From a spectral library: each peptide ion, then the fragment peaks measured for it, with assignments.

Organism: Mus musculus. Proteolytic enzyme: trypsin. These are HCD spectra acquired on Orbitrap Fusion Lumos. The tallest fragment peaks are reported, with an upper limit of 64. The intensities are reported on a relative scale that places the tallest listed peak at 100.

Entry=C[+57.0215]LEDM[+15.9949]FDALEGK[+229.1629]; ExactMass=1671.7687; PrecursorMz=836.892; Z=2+
(120.081; 3) [F immonium] (133.043; 11) [a1+] (155.118; 7) (161.038; 6) (178.203; 10) (182.045; 4)
(183.113; 5) (199.071; 3) (201.106; 6) (228.116; 5) (229.101; 14) (230.170; 28) [tag ion]
(243.134; 3) [internal LE] (245.077; 4) [internal ED] (246.127; 100) [a2+] (257.096; 4) (263.070; 12) [internal DM[+15.9949]] (263.103; 3) [internal FD]
(274.122; 27) [b2+] (295.111; 3) [internal M[+15.9949]F] (310.103; 4) (334.140; 3) [internal FDA] (346.140; 3) (348.174; 2)
(358.161; 3) [internal LED] (374.102; 21) [internal EDM[+15.9949]-H2O] (376.276; 20) [y1+] (385.154; 3) [b3-H2O+] (392.112; 7) [internal EDM[+15.9949]] (403.165; 17) [b3+]
(410.138; 6) [internal DM[+15.9949]F] (429.178; 3) (433.298; 82) [y2+] (461.168; 3) (472.187; 2) (481.176; 2) [internal M[+15.9949]FDA]
(493.175; 2) (500.182; 5) [b4-H2O+] (501.165; 3) (518.192; 14) [b4+] (525.166; 4) [internal DM[+15.9949]FD] (544.330; 12) [y3-H2O+]
(562.340; 69) [y3+] (572.199; 4) (601.229; 3) [b5-CH4SO+] (636.198; 4) (675.424; 51) [y4+] (728.452; 3) [y5-H2O+]
(746.461; 65) [y5+] (748.297; 3) [b6-CH4SO+] (843.477; 4) [y6-H2O+] (845.314; 3) (861.488; 47) [y6+] (863.325; 4) [b7-CH4SO+]
(990.546; 3) [y7-H2O+] (1008.557; 36) [y7+] (1018.539; 3) (1091.593; 17) [y8-CH4SO+] (1155.588; 2) [y8+] (1188.609; 3)
(1206.621; 23) [y9-CH4SO+] (1270.618; 2) [y9+] (1317.653; 7) (1335.664; 14) [y10-CH4SO+]
ID confidence: high, 99%

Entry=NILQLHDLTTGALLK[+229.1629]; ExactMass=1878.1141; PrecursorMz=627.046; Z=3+
(120.081; 5) (141.102; 4) (155.118; 6) (159.076; 4) [internal TG] (165.102; 3) (178.199; 25)
(178.206; 17) (183.113; 12) (199.181; 6) (200.139; 47) [a2+] (216.098; 3) (228.134; 20) [b2+]
(230.114; 4) [internal TGA] (230.170; 27) [tag ion] (242.150; 5) [internal LQ] (244.093; 4) (253.093; 8) [internal HD] (341.218; 6) [b3+]
(366.177; 10) [internal LHD] (376.276; 100) [y1+] (433.297; 8) (449.214; 3) (469.277; 5) [b4+] (477.209; 4)
(489.360; 76) [y2+] (490.318; 25) (494.236; 5) [internal QLHD] (562.298; 3) (602.443; 24) [y3+] (603.334; 7)
(604.337; 8) (607.319; 11) (618.376; 7) (673.480; 7) [y4+] (686.372; 6) (687.374; 7) [b13-NH3++]
(690.357; 3) (704.380; 17) (719.422; 4) [b6+] (720.405; 6) (730.501; 12) [y5+] (733.403; 7)
(734.406; 8) (779.410; 3) (789.473; 4) (790.475; 6) (800.457; 3) (817.464; 12)
(818.468; 28) (831.550; 8) [y6+] (834.445; 9) [b7+] (835.447; 10) (930.554; 3) (931.551; 8)
(933.605; 4) (947.531; 4) [b8+] (948.530; 6) (962.511; 7) (1048.578; 3) [b9+] (1161.713; 4)
(1189.638; 5) (1207.645; 5) (1277.684; 3) [b12+] (1278.688; 10)
ID confidence: high, 99%

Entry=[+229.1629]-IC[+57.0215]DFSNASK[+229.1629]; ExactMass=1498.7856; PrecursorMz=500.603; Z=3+
(120.081; 38) [F immonium] (133.043; 1) [C(cam) immonium] (156.077; 1) (158.092; 2) (178.201; 4) (185.056; 1)
(202.082; 3) [internal SN] (217.097; 2) [internal FS-H2O] (228.098; 1) (230.170; 17) [tag ion] (235.108; 2) [internal FS] (276.065; 1) [internal C[+57.0215]D]
(301.130; 1) (307.671; 1) (315.130; 1) (315.259; 5) [a1+] (319.140; 3) (343.254; 15) [b1+]
(360.281; 4) (376.276; 28) [y1+] (387.250; 17) (412.276; 5) (417.704; 2) (422.786; 2)
(426.710; 1) (436.784; 10) (445.297; 2) [y2-H2O+] (463.308; 45) [y2+] (473.292; 1) (473.328; 1)
(475.290; 2) [a2+] (479.329; 4) (489.360; 1) (493.326; 15) (503.285; 13) [b2+] (515.330; 1)
(516.334; 2) [y3-H2O+] (519.250; 1) (519.857; 2) (520.311; 1) (527.303; 3) (534.345; 17) [y3+]
(541.852; 4) (544.329; 2) (546.327; 6) (591.387; 2) (613.351; 1) (617.309; 1)
(618.312; 100) [b3+] (631.361; 7) [y4-NH3+] (648.388; 9) [y4+] (700.382; 3) (718.393; 8) [y5-NH3+] (735.419; 4) [y5+]
(737.385; 7) [a4+] (765.380; 16) [b4+] (773.492; 2) (824.416; 5) [a5+] (834.401; 13) [b5-H2O+] (852.411; 9) [b5+]
(872.560; 2) (938.460; 2) [a6+] (966.453; 5) [b6+] (985.643; 2)
ID confidence: high, 99%

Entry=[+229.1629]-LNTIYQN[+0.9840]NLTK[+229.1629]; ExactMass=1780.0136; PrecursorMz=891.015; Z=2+
(120.081; 4) (136.076; 5) [Y immonium] (173.150; 5) (175.119; 4) (176.160; 4) (178.203; 67)
(186.153; 3) (188.159; 4) (230.170; 100) [tag ion] (233.165; 3) (248.181; 3) (315.260; 23) [a1+]
(329.182; 3) [internal NTI] (343.255; 26) [b1+] (376.276; 40) [y1+] (429.302; 6) [a2+] (457.298; 33) [b2+] (477.324; 26) [y2+]
(514.320; 7) (530.350; 22) [a3+] (540.334; 5) [b3-H2O+] (558.345; 57) [b3+] (590.408; 16) [y3+] (599.408; 5)
(610.376; 3) (627.404; 6) (643.435; 21) [a4+] (653.419; 8) [b4-H2O+] (671.429; 48) [b4+] (687.424; 7) [y4-NH3+]
(704.451; 86) [y4+] (753.341; 3) (773.473; 5) (785.470; 3) (801.469; 5) [y5-H2O+] (806.500; 6) [a5+]
(819.478; 47) [y5+] (834.492; 34) [b5+] (851.519; 11) (869.000; 6) (882.005; 4) [prec-H2O++] (882.502; 15) [prec-NH3++]
(930.510; 11) [y6-NH3+] (934.557; 9) [a6+] (947.536; 15) [y6+] (962.550; 28) [b6+] (963.540; 6) (979.577; 3)
(980.562; 8) (1059.571; 3) [b7-H2O+] (1060.552; 5) [b7-NH3+] (1077.578; 45) [b7+] (1110.599; 32) [y7+] (1191.619; 11) [b8+]
(1223.688; 7) [y8+] (1304.703; 5) [b9+] (1324.731; 6) [y9+] (1438.773; 10) [y10+] (1551.855; 3) (1606.871; 3)
(1608.876; 7) (1622.893; 8) (1625.900; 10) (1626.899; 14)
ID confidence: high, 99%

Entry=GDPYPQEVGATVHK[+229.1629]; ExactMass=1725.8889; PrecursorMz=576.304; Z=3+
(136.076; 13) [Y immonium] (173.056; 5) [b2+] (178.202; 15) (198.124; 14) [internal PQ-CO] (212.103; 5) [internal GAT-H2O] (224.103; 4)
(226.119; 49) [internal PQ] (230.114; 7) [internal GAT] (230.170; 22) [tag ion] (233.129; 86) [internal PY-CO] (257.171; 25) [y2++] (258.109; 10) [internal QE]
(261.124; 10) [internal PY] (270.109; 24) [b3+] (291.098; 6) (306.705; 6) [y3++] (311.172; 6) (327.167; 4)
(338.135; 4) (355.162; 52) [internal PQE] (357.177; 5) [internal QEV] (357.230; 6) [y4++] (376.276; 66) [y1+] (397.172; 5)
(405.178; 4) (421.259; 10) [y6++] (421.760; 11) (426.236; 8) (432.249; 7) (432.584; 10)
(440.215; 4) (454.230; 15) [internal PQEV] (470.793; 10) [y7++] (471.295; 11) [y7++ isotope] (513.335; 100) [y2+] (526.309; 7) [y8-H2O++]
(526.811; 9) (535.315; 7) [y8++] (535.816; 12) (554.294; 4) (581.830; 4) (582.288; 5) [internal PQEVGA]
(582.326; 4) (590.339; 5) [y9-H2O++] (590.835; 17) [y9-NH3++] (591.332; 19) [y9-NH3++ isotope] (599.846; 6) (612.404; 27) [y3+]
(630.853; 15) (639.366; 5) (647.870; 13) [y10++] (648.372; 33) (665.326; 6) (713.451; 29) [y4+]
(782.406; 5) (784.489; 12) [y5+] (823.500; 4) [y6-H2O+] (841.510; 54) [y6+] (940.578; 20) [y7+] (941.581; 25)
(1051.610; 4) [y8-H2O+] (1052.613; 5) [y8-H2O+ isotope] (1069.621; 20) [y8+] (1070.624; 24) [y8+ isotope]
ID confidence: high, 99%